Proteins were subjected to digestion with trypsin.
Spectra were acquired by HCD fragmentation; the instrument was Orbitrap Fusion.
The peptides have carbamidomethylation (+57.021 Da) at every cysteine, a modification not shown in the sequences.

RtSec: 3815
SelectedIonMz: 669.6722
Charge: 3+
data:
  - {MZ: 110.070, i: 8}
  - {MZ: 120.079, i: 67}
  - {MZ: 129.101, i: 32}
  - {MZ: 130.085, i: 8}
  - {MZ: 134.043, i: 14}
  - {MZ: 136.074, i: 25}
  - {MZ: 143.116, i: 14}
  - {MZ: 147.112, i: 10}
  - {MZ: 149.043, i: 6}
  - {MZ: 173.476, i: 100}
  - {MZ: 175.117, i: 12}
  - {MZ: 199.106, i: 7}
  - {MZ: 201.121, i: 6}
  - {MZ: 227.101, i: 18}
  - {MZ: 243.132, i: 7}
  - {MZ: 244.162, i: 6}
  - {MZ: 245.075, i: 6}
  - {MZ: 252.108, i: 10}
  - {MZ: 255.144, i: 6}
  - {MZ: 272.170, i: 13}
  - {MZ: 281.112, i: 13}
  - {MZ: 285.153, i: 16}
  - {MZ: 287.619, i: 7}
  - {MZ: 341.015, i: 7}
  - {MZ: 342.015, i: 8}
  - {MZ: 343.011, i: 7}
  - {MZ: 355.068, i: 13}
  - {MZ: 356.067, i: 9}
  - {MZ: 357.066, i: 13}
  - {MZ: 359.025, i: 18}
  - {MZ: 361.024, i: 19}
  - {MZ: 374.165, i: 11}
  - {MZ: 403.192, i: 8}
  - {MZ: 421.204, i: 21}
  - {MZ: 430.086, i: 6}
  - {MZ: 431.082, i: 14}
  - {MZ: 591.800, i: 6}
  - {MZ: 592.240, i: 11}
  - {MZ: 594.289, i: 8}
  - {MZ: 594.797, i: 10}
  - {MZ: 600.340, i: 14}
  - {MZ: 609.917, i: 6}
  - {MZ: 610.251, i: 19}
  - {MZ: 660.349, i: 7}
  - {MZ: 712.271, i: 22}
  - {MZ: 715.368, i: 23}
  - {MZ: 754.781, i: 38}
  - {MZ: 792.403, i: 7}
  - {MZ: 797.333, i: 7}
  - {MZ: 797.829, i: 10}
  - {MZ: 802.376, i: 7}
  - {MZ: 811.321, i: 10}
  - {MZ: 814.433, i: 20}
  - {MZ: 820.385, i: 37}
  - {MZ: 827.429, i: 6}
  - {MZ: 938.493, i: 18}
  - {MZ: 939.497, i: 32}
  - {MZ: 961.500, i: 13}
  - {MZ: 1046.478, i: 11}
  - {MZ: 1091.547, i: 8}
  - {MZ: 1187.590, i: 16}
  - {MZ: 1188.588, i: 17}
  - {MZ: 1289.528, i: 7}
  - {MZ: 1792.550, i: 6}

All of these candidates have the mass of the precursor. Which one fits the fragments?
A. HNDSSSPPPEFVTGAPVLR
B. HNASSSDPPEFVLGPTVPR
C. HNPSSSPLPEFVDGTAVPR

The answer is C. Matched b and y ion counts: 2 for A, 3 for B and 11 for C.

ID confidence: firm, 99%
Annotation:
110.070 → imm(H)
120.079 → imm(F)
175.117 → y1
252.108 → b2
255.144 → y2-NH3
272.170 → y2
374.165 → int. PEF
592.240 → b6-H2O
600.340 → y6
610.251 → b6
715.368 → y7
802.376 → b8-H2O
814.433 → y8
820.385 → b8
961.500 → y9
1046.478 → b10
1187.590 → y11
1188.588 → y11 isotope